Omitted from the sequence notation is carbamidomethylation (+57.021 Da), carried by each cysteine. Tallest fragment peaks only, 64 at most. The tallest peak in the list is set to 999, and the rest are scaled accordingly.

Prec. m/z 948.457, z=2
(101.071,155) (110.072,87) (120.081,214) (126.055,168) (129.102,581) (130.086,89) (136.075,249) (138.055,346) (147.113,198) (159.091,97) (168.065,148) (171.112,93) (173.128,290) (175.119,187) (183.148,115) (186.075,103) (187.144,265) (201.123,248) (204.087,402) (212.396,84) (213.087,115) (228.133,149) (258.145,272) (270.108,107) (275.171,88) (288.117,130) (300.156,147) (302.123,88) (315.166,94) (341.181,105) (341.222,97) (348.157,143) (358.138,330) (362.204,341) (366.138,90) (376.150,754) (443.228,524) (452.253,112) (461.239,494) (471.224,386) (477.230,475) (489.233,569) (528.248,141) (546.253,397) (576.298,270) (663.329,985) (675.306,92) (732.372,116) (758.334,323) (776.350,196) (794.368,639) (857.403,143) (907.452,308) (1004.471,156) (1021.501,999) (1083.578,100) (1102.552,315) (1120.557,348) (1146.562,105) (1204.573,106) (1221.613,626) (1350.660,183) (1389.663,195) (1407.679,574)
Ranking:
1. [Gln->pyro-Glu]-QYTIGETVNLMSVDSQK [confident, 99%]
Elemental formula: C81H130N20O30S
Theoretical neutral mass: 1894.8982 Da
Matched intensity: 78%
Backbone bonds with an ion: 14 of 16
Observed mass: 1894.899 Da
Peak annotations: 101.071 imm Q, 129.102 y1-H2O+, 130.086 y1-NH3+, 136.075 imm Y, 147.113 y1+, 171.112 int IG, 173.128 int TV-CO, 201.123 int TV, 228.133 int NL, 258.145 y2-NH3+, 270.108 int GET-H2O, 275.171 y2+, 288.117 int GET, 300.156 int IGE, 315.166 int TVN, 348.157 a3+, 358.138 b3-H2O+, 362.204 y3+, 376.150 b3+, 461.239 a4+, 471.224 b4-H2O+, 477.230 y4+, 489.233 b4+, 528.248 b5-H2O+, 546.253 b5+, 576.298 y5+, 663.329 y6+, 675.306 b6+, 758.334 b7-H2O+, 776.350 b7+, 794.368 y7+, 857.403 b8-H2O+, 907.452 y8+, 1004.471 y9-NH3+, 1021.501 y9+, 1102.552 b10+, 1120.557 y10+, 1204.573 y11-NH3+, 1221.613 y11+, 1350.660 y12+, 1389.663 y13-H2O+, 1407.679 y13+

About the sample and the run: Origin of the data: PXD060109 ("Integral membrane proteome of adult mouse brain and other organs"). The sample was taken from Mus musculus. Sample details: genotype: wild type; material: kidney; extract: integral membrane fraction (carbonate-extracted); time: adult. Digested with trypsin.